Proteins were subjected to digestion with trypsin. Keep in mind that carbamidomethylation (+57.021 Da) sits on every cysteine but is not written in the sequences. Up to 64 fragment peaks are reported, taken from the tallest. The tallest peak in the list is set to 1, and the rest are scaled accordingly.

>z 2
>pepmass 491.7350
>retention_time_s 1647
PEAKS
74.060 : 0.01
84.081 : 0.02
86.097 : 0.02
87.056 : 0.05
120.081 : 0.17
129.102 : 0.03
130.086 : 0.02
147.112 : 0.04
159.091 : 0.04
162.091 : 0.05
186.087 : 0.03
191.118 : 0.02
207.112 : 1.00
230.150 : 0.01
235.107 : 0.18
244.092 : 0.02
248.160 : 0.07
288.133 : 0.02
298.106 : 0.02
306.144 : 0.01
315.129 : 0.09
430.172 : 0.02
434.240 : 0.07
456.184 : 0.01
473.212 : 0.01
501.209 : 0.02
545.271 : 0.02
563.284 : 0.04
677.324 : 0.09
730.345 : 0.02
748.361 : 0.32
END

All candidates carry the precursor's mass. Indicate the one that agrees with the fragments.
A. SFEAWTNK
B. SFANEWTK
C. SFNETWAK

B (SFANEWTK). Ion types: b and y; matched: 3 for A, 8 for B and 3 for C.

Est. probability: 0.99
Fragment annotation:
ion	m/z
y1	147.112
y2	248.160
y3	434.240
y4	563.284
y5	677.324
y6	748.361
b2	235.107
b3	306.144
y1-H2O	129.102
y1-NH3	130.086
y2-H2O	230.150
y4-H2O	545.271
y6-H2O	730.345
b3-H2O	288.133
a2	207.112
internal-AN	186.087
internal-NE	244.092
internal-ANE	315.129
internal-NEW	430.172
internal-ANEW	501.209
imm. T	74.060
imm. K-NH3	84.081
imm. N	87.056
imm. F	120.081
imm. W	159.091